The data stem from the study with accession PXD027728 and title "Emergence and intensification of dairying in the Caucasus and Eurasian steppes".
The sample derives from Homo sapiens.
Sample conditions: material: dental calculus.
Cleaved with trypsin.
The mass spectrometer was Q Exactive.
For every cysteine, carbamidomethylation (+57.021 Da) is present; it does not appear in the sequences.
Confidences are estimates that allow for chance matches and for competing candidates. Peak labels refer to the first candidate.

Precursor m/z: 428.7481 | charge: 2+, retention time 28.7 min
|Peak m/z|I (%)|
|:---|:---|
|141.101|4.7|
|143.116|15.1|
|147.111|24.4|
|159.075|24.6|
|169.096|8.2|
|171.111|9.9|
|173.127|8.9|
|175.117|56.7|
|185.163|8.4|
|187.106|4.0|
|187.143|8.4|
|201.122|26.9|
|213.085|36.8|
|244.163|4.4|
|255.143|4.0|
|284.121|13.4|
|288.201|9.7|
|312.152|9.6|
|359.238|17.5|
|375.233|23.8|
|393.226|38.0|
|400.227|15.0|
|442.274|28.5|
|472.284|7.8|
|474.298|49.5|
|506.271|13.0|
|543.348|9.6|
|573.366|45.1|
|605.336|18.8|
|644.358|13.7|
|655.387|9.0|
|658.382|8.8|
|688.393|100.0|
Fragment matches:
- 175.117: y1 +R
- 375.233: y3 +VT
- 474.298: y4 +V
- 573.366: y5 +V
- 688.393: y6 +N[Deamidated]
- 393.226: y7^2 +P
- 169.096: b2 +AP
- 284.121: b3 +N[Deamidated]
- 141.101: a2
- 173.127: internal VT-CO
- 201.122: internal VT
- 213.085: internal PN[Deamidated]
- 312.152: internal PN[Deamidated]V
Likeliest peptide: APN[Deamidated]VVVTR (high)
PTMs: deamidation on N3; Explained intensity: 62%; Bond coverage: 6 of 7; Source protein: Rho GDP-dissociation inhibitor 2 (ARHGDIB, P52566); Location: 64-71; Protein's organism: Homo sapiens; Measured neutral mass: 855.482 Da; Stretches of unproven order: V6-T7